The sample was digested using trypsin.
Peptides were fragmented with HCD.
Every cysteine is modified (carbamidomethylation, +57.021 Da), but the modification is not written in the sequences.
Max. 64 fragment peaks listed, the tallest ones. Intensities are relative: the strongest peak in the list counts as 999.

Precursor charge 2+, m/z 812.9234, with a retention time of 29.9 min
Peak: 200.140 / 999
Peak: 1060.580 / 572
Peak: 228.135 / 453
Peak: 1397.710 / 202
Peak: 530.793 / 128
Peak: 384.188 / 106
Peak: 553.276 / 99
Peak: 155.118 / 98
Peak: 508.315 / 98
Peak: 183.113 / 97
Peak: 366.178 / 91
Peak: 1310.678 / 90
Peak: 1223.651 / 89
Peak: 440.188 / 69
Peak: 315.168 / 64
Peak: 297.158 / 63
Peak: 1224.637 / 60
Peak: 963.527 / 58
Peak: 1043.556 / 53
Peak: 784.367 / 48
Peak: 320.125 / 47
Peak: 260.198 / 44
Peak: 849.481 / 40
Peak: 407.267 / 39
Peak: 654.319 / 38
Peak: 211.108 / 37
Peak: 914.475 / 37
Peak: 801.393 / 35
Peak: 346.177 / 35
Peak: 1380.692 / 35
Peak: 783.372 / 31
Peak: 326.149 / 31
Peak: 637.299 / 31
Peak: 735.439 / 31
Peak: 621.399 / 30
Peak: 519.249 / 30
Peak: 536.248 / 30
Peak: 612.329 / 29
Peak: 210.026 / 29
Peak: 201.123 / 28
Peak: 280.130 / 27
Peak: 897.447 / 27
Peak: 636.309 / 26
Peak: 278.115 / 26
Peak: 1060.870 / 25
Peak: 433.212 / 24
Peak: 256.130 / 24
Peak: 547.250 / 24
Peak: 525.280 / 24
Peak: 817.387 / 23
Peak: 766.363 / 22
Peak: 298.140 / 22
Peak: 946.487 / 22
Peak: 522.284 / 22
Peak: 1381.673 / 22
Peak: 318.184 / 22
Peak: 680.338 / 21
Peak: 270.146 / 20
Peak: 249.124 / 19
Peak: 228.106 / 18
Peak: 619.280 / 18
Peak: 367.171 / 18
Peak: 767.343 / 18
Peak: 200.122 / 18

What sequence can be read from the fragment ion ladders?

The neutral mass of the precursor (m/z 812.9234, 2+) is 1623.832 Da.

y ions in order from the C-terminus, measured from water plus a proton (19.018):
y2 260.198: +241.180 = a gap consistent with K + L/I
y3 407.267: +147.069 = F
y4 508.315: +101.048 = T
y5 621.399: +113.084 = L/I
y6 735.439: +114.040 = N
y7 849.481: +114.042 = N
y8 963.527: +114.046 = N
y9 1060.580: +97.053 = P
y10 1223.651: +163.071 = Y
y11 1310.678: +87.027 = S
y12 1397.710: +87.032 = S
Gap between the last y ion and the whole peptide (MH+): 227.13 = a gap consistent with A + R, or L/I + N, or Q + V

b series, reading in from the N-terminus, initial value a proton (1.007):
b2 228.135: +227.128 = a gap consistent with A + R, or L/I + N, or Q + V
b3 315.168: +87.033 = S

That gives {227.128}SSYPNNNLTF{241.180}; these steps do not settle the rest. Leu and Ile weigh the same, so both are written L.

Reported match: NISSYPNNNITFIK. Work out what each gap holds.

NI accounts for the 227.128 gap (calc. 227.127).
IK accounts for the 241.180 gap (calc. 241.179).
Calculated mass 1623.826 Da; observed 1623.832 Da.

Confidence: confident, 99%
Ion assignments: {"183.113": "int(IS-18)", "200.140": "a2", "201.123": "int(IS)", "211.108": "b2-17", "228.135": "b2", "249.124": "int(TF)", "260.198": "y2", "297.158": "b3-18", "298.140": "b3-17", "315.168": "b3", "326.149": "int(PNN)", "384.188": "b4-18", "407.267": "y3", "440.188": "int(PNNN)", "508.315": "y4", "522.284": "y9-17^2", "530.793": "y9^2", "547.250": "b5-18", "553.276": "int(PNNNI)", "612.329": "y10^2", "621.399": "y5", "654.319": "int(PNNNIT)", "735.439": "y6", "849.481": "y7", "963.527": "y8", "1043.556": "y9-17", "1060.580": "y9", "1223.651": "y10", "1310.678": "y11", "1380.692": "y12-17", "1397.710": "y12"}